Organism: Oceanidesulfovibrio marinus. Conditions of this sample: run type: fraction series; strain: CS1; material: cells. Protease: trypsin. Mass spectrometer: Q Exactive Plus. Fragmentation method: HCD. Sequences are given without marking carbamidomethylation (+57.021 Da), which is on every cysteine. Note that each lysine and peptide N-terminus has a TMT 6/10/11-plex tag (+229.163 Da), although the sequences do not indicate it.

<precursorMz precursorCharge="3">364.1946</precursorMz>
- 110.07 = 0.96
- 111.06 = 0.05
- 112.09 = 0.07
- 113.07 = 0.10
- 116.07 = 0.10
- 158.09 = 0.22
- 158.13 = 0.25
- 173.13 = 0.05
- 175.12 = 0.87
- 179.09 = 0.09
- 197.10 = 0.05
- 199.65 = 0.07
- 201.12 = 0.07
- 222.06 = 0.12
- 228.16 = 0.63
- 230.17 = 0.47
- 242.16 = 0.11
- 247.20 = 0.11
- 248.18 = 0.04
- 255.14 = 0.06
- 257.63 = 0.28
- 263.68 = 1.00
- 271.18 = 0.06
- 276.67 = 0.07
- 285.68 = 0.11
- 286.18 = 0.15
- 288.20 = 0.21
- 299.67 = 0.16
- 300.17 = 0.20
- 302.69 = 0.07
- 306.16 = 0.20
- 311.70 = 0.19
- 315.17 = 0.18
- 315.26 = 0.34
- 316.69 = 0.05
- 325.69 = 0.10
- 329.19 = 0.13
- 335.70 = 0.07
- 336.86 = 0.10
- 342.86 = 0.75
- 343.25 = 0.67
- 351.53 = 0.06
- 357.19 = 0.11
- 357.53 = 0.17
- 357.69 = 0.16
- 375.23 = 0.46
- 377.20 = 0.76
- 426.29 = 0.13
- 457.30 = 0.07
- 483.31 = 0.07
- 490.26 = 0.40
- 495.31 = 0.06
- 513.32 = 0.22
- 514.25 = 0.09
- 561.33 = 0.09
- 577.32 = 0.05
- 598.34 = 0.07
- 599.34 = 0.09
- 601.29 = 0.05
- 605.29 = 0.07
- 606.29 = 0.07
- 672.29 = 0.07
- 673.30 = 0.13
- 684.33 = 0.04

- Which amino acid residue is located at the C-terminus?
  R, that is, arginine.

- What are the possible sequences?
  LM(ox)SHAMR
Estimated probability: 99%

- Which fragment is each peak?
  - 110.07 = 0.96 [imm H]
- 111.06 = 0.05 [unknown]
- 112.09 = 0.07 [imm R-NH3]
- 113.07 = 0.10 [unknown]
- 116.07 = 0.10 [unknown]
- 158.09 = 0.22 [y1-NH3]
- 158.13 = 0.25 [unknown]
- 173.13 = 0.05 [unknown]
- 175.12 = 0.87 [y1]
- 179.09 = 0.09 [unknown]
- 197.10 = 0.05 [unknown]
- 199.65 = 0.07 [unknown]
- 201.12 = 0.07 [unknown]
- 222.06 = 0.12 [unknown]
- 228.16 = 0.63 [unknown]
- 230.17 = 0.47 [tag ion]
- 242.16 = 0.11 [unknown]
- 247.20 = 0.11 [unknown]
- 248.18 = 0.04 [unknown]
- 255.14 = 0.06 [unknown]
- 257.63 = 0.28 [y4^2]
- 263.68 = 1.00 [unknown]
- 271.18 = 0.06 [unknown]
- 276.67 = 0.07 [unknown]
- 285.68 = 0.11 [unknown]
- 286.18 = 0.15 [unknown]
- 288.20 = 0.21 [unknown]
- 299.67 = 0.16 [unknown]
- 300.17 = 0.20 [unknown]
- 302.69 = 0.07 [unknown]
- 306.16 = 0.20 [y2]
- 311.70 = 0.19 [unknown]
- 315.17 = 0.18 [unknown]
- 315.26 = 0.34 [a1]
- 316.69 = 0.05 [unknown]
- 325.69 = 0.10 [unknown]
- 329.19 = 0.13 [unknown]
- 335.70 = 0.07 [unknown]
- 336.86 = 0.10 [unknown]
- 342.86 = 0.75 [precursor-CH4SO^3]
- 343.25 = 0.67 [b1]
- 351.53 = 0.06 [unknown]
- 357.19 = 0.11 [unknown]
- 357.53 = 0.17 [unknown]
- 357.69 = 0.16 [unknown]
- 375.23 = 0.46 [unknown]
- 377.20 = 0.76 [y3]
- 426.29 = 0.13 [b2-CH4SO]
- 457.30 = 0.07 [unknown]
- 483.31 = 0.07 [unknown]
- 490.26 = 0.40 [unknown]
- 495.31 = 0.06 [unknown]
- 513.32 = 0.22 [b3-CH4SO]
- 514.25 = 0.09 [y4]
- 561.33 = 0.09 [unknown]
- 577.32 = 0.05 [b3]
- 598.34 = 0.07 [unknown]
- 599.34 = 0.09 [unknown]
- 601.29 = 0.05 [y5]
- 605.29 = 0.07 [unknown]
- 606.29 = 0.07 [unknown]
- 672.29 = 0.07 [unknown]
- 673.30 = 0.13 [unknown]
- 684.33 = 0.04 [y6-CH4SO]